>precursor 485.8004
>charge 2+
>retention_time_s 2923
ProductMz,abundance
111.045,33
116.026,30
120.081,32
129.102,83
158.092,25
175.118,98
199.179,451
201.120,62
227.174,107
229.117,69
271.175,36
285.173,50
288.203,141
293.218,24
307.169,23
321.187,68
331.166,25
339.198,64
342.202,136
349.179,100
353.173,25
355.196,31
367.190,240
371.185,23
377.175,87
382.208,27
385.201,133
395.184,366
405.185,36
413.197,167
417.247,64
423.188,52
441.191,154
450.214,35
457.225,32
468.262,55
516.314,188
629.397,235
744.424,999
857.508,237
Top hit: LLDIVELR, favoured; LIDIVELR, outside chance
I/L variants: identical fragment masses.
Precursor neutral mass: 969.586 Da
Fragment annotation under the best match: 158.092 is y1-NH3, 175.118 is y1, 199.179 is a2, 227.174 is b2, 229.117 is internal LD, 271.175 is y2-NH3, 288.203 is y2, 342.202 is b3, 417.247 is y3, 516.314 is y4, 629.397 is y5, 744.424 is y6, 857.508 is y7

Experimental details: The protease here was trypsin.